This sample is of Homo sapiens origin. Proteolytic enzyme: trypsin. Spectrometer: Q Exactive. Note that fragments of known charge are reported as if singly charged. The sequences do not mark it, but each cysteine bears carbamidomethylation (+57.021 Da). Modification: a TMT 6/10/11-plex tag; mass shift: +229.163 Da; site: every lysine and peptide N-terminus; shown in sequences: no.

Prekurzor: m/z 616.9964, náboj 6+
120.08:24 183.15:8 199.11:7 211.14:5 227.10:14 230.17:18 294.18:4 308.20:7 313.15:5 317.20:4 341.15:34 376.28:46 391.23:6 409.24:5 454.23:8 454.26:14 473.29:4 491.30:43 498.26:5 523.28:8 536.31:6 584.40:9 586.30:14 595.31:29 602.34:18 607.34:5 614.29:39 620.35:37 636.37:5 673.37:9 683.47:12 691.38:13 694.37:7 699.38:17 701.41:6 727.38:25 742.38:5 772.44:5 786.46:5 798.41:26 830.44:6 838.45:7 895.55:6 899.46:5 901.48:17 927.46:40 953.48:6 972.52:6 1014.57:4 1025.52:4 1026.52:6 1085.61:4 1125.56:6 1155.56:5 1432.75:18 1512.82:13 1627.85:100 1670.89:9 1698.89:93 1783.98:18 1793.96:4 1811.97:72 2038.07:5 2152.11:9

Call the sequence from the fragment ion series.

A precursor at m/z 616.9964 with charge 6+ means a neutral mass of 3695.935 Da.

y-ion series, C-terminus onward, starting at 19.018 (water plus a proton):
y1 376.28: +357.26 = K(+229.16)
y2 491.30: +115.02 = D
y3 620.35: +129.05 = E
y4 691.38: +71.03 = A
y5 838.45: +147.07 = F
y6 953.48: +115.03 = D
y8 1125.56: +172.08 = tentatively A + T, order unknown
y? 1432.75: +307.19 = a gap of unknown composition
From the last y ion up to MH+: 2264.19 = a gap of unknown composition

In the b series, reading runs from the N-terminus and begins at a proton (1.007):
b1 317.20: +316.19 = S with the terminal +229.16
b2 454.26: +137.06 = H
b3 614.29: +160.03 = C(+57.02)
b4 727.38: +113.09 = L/I
b5 798.41: +71.03 = A
b6 927.46: +129.05 = E
b7 1026.52: +99.06 = V
b8 1155.56: +129.04 = E
b9 1512.82: +357.26 = K(+229.16)
b10 1627.85: +115.03 = D
b11 1698.89: +71.04 = A
b12 1811.97: +113.08 = L/I
b14 2038.07: +226.10 = tentatively E + P, order unknown
b15 2152.11: +114.04 = N

Across the two ladders, b 2152.11 to the complement of y 1432.75: 113.09 = L/I

What the steps support is SHCLAEVEKDAL[gap 226.10]NL[gap 307.19][gap 172.08]DFAEDK; they leave the rest open. I and L are not distinguished.

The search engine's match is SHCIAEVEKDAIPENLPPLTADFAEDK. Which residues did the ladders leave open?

PE weighs 226.095, for the gap of 226.10.
PPL weighs 307.190, for the gap of 307.19.
TA weighs 172.085, for the gap of 172.08.
Peptide mass: 3695.933 Da (calculated).

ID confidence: confident, 99%
Marked peaks:
376.28: y1
491.30: y2
620.35: y3
691.38: y4
838.45: y5
953.48: y6
1125.56: y8
1432.75: y11
830.44: y13++
317.20: b1
454.26: b2
614.29: b3
727.38: b4
798.41: b5
927.46: b6
1026.52: b7
1155.56: b8
1512.82: b9
1627.85: b10
1698.89: b11
1811.97: b12
2038.07: b14
2152.11: b15
473.29: y2-H2O
602.34: y3-H2O
673.37: y4-H2O
1793.96: b12-H2O
586.30: a3
699.38: a4
899.46: a6
1670.89: a11
1783.98: a12
183.15: internal-IP-CO
199.11: internal-PE-CO
211.14: internal-IP
227.10: internal-PE
308.20: internal-LPP
341.15: internal-PEN
409.24: internal-PPLT
454.23: internal-IPEN
498.26: internal-PLTAD
595.31: internal-PPLTAD
701.41: internal-VEKD
120.08: immonium F
230.17: whole tag